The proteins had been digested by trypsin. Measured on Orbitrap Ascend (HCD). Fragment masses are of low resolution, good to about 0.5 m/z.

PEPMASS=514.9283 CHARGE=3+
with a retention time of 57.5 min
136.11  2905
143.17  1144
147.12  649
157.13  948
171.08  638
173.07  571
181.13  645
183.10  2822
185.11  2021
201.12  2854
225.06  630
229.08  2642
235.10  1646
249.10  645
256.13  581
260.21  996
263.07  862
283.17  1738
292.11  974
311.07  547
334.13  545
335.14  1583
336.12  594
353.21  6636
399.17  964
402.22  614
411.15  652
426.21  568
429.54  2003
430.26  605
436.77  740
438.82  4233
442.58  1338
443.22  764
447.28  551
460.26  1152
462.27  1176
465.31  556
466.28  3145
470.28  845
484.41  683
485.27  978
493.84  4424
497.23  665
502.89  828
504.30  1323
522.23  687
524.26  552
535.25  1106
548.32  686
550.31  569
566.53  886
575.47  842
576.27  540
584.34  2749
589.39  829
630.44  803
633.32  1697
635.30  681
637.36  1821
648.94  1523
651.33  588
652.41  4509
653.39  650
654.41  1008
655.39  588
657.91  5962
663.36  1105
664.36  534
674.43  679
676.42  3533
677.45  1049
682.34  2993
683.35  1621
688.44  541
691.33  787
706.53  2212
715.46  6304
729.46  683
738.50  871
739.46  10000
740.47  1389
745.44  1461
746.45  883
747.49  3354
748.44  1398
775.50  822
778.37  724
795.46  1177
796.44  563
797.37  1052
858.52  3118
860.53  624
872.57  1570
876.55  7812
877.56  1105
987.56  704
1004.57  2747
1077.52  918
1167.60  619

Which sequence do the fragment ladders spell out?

Converting the precursor at m/z 514.9283 (3+) to neutral mass gives 1541.763 Da.

For the y series, read from the C-terminus and start from water plus a proton (19.018):
y? 185.11: +166.09 = residues not identified by this step
y? 256.13: +71.02 = A
y? 353.21: +97.08 = P
y? 466.28: +113.07 = L/I
y? 652.41: +186.13 = W
y? 739.46: +87.05 = S
y? 876.55: +137.09 = H
y? 1004.57: +128.02 = K/Q
y? 1167.60: +163.03 = Y
Remaining mass between the last y ion and MH+: 375.17 = residues not identified by this step

With a proton (1.007) as the starting point, the b ladder from the N-terminus reads:
b2 229.08: +228.07 = perhaps D + L/I, or E + V, or M + P, or N + N (order unknown)
b? 1077.52: +848.44 = residues not identified by this step

From b 229.08, y 1167.60 and the neutral mass: 147.10 = F

The steps fix [gap 228.07]FY(K/Q)HSWLPA[gap 166.09], where a mass stands for residues that they leave open. Each L may be isoleucine.

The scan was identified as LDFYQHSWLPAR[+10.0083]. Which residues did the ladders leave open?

- LD: calculated 228.111, observed 228.07
- R[+10.0083]: calculated 166.109, observed 166.09
Total: 1541.765 Da calculated, 1541.763 Da from the precursor.

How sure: 99%
Fragment ions: Y immonium = 136.11; y1 = 185.11; a2 = 201.12; b2 = 229.08; y2 = 256.13; y3 = 353.21; y7^2 = 438.82; y4 = 466.28; y8-18^2 = 493.84; y8^2 = 502.89; y9-18^2 = 575.47; y9^2 = 584.34; y10-18^2 = 648.94; y5 = 652.41; y5 iso1 = 653.39; y10^2 = 657.91; y11-18^2 = 706.53; y11^2 = 715.46; y6 = 739.46; y6 iso1 = 740.47; y7 = 876.55; y7 iso1 = 877.56; y8 = 1004.57; b8 = 1077.52; y9 = 1167.60